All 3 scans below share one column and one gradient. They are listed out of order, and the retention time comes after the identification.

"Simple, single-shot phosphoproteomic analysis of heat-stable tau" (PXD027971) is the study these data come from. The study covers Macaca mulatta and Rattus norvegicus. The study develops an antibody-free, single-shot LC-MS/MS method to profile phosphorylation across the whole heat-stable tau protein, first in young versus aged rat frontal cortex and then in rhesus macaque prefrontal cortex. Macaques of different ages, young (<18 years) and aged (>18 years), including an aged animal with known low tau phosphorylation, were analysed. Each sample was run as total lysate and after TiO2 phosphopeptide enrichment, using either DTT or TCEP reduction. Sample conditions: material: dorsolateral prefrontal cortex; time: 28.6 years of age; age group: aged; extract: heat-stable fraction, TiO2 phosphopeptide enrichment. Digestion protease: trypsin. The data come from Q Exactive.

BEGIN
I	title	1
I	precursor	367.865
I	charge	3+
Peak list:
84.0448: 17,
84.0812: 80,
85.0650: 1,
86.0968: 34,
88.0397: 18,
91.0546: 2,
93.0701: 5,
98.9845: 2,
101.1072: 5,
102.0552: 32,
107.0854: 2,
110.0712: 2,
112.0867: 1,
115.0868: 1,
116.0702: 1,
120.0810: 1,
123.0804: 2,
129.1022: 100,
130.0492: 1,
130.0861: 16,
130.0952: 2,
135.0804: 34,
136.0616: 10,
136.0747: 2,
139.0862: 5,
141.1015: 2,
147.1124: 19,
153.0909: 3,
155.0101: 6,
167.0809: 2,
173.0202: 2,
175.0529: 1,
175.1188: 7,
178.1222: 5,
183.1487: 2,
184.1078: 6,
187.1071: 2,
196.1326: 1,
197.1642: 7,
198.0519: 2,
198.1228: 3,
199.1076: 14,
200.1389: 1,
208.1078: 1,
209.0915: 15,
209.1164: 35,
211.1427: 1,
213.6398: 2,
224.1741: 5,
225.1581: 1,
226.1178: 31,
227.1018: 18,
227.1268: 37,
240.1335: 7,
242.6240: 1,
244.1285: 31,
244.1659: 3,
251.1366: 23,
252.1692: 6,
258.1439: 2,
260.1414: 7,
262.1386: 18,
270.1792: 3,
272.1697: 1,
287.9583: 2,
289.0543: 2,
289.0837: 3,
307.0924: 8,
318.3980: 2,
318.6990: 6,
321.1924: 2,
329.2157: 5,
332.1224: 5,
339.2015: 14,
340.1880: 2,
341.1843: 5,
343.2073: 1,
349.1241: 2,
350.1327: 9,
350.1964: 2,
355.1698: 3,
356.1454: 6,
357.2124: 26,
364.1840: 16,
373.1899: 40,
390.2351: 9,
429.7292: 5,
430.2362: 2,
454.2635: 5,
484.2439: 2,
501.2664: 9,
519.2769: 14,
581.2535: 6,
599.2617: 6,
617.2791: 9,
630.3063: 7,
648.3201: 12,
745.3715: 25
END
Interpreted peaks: imm. E-H2O (84.0448), imm. K-NH3 (84.0812), imm. L/I (86.0968), a1 (88.0397), imm. K (101.1072), imm. E (102.0552), y1-H2O (129.1022), y1-NH3 (130.0861), y1 (147.1124), int IP-CO (183.1487), y3-NH3(2+) (187.1071), int IP (211.1427), b2-H2O (226.1178), b2-NH3 (227.1018), int EK-H2O (240.1335), b2 (244.1285), y4-H2O(2+) (251.1366), int EK (258.1439), y4(2+) (260.1414), y2 (262.1386), a3 (329.2157), b3-H2O (339.2015), b3-NH3 (340.1880), int PEE (356.1454), b3 (357.2124), y6-H2O(2+) (364.1840), y6(2+) (373.1899), y3 (390.2351), y7(2+) (429.7292), b4 (454.2635), y4-H2O (501.2664), y4 (519.2769), int PEEKD (599.2617), y5-H2O (630.3063), y5 (648.3201), y6 (745.3715)
Peptide call: DKIPEEKDK (confident, 99%)
RT (min): 49.4

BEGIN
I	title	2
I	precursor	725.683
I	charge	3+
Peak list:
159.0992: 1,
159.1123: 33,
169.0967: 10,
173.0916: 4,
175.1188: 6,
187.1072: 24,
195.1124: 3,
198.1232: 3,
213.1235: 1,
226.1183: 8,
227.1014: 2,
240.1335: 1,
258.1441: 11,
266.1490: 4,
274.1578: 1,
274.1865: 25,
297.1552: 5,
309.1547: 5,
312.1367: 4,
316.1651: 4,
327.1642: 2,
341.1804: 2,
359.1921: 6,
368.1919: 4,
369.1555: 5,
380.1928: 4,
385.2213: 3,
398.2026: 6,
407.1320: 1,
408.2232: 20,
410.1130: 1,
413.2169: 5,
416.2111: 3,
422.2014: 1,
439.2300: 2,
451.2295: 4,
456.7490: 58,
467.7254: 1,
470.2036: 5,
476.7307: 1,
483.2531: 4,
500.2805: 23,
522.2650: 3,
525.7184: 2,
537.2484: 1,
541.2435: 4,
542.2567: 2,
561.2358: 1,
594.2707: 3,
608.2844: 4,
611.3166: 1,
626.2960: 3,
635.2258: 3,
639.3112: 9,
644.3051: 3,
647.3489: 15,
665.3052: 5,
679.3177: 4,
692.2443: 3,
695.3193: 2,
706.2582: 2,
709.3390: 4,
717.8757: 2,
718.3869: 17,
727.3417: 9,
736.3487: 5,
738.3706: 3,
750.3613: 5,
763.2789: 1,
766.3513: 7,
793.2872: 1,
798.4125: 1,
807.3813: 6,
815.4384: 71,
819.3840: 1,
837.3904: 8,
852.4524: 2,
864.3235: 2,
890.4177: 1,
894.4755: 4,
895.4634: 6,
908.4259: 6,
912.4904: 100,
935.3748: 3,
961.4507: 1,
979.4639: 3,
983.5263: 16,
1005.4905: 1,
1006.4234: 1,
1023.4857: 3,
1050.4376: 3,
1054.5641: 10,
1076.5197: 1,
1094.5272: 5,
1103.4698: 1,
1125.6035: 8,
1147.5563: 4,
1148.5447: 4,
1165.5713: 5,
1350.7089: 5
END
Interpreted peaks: a2 (159.1123), b2-H2O (169.0967), int AT (173.0916), y1 (175.1188), b2 (187.1072), int PP (195.1124), int PQ-CO (198.1232), int PQ (226.1183), int PE (227.1014), b3-H2O (240.1335), b3 (258.1441), int APP (266.1490), y2 (274.1865), int PQA (297.1552), int PAF (316.1651), int ATGP (327.1642), b4-H2O (341.1804), b4 (359.1921), int PQAA (368.1919), y3-H2O (385.2213), b5-H2O (398.2026), int T(ph)PQ (407.1320), y7(2+) (408.2232), int PMT(ph) (410.1130), int PPAF (413.2169), b5 (416.2111), int PQAAA (439.2300), y8(2+) (456.7490), y4-NH3 (483.2531), y4 (500.2805), int PAFPE (542.2567), b7-H2O (626.2960), int PMT(ph)PQ (635.2258), int PPAFPE (639.3112), b7 (644.3051), y5 (647.3489), int PMT(ph)PQA (706.2582), y6 (718.3869), b8-H3PO4 (727.3417), y7-NH3 (798.4125), y7 (815.4384), y8-H2O (894.4755), y8-NH3 (895.4634), y8 (912.4904), y9 (983.5263), b11-H3PO4 (1023.4857), b10 (1050.4376), y10 (1054.5641), b12-H3PO4 (1094.5272), y11 (1125.6035), b13-H3PO4 (1165.5713), y13 (1350.7089)
Peptide call: SVATGPMT(ph)PQAAAPPAFPEVR (confident, 99%)
RT (min): 116.7

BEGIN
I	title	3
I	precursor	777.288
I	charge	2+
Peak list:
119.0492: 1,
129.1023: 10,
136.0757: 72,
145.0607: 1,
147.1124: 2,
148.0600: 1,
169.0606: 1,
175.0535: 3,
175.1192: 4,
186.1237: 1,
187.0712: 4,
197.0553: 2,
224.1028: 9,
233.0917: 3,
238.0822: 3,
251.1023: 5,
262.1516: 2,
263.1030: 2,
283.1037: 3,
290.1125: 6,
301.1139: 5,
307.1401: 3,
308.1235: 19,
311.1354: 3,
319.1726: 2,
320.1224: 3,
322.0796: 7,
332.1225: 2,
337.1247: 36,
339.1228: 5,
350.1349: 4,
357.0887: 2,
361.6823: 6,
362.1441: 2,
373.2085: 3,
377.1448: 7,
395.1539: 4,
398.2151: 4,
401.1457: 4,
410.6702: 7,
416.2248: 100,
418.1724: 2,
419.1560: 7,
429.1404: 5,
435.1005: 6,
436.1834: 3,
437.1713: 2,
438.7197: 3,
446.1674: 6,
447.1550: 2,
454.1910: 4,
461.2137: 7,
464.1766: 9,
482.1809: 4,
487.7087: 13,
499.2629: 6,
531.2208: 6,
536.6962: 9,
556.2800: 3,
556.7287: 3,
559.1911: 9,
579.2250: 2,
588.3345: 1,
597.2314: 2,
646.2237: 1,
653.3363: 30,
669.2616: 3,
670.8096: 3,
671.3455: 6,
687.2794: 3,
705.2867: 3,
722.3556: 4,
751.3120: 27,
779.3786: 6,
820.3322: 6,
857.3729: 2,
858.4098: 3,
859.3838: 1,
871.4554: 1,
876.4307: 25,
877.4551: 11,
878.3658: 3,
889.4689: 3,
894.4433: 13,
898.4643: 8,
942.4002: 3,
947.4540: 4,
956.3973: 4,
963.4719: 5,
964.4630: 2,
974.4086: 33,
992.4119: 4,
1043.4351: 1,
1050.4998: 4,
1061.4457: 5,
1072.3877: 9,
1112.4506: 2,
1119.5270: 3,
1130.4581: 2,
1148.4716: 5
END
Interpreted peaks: imm. Y (136.0757), b2 (145.0607), y1 (175.1192), int YS-H2O (233.0917), int YS (251.1023), y2 (262.1516), b3-H2O (290.1125), b3 (308.1235), y3 (319.1726), int PGS(ph) (322.0796), b4-H2O (377.1448), b4 (395.1539), y4-H2O (398.2151), y8-H3PO4(2+) (410.6702), y4 (416.2248), b5-H2O (464.1766), y10-H3PO4(2+) (487.7087), y5-H3PO4 (499.2629), y11-H3PO4(2+) (531.2208), y10(2+) (536.6962), y6-H3PO4 (556.2800), y5-H2O (579.2250), y5 (597.2314), y7-H3PO4 (653.3363), b8-H3PO4 (705.2867), y7 (751.3120), y8-H3PO4 (820.3322), y10-H3PO4 (974.4086), y11-H3PO4 (1061.4457), y10 (1072.3877), y12-H3PO4 (1148.4716)
Peptide call: SGYSSPGS(ph)PGT(ph)PGSR (confident, 99%)
RT (min): 42.4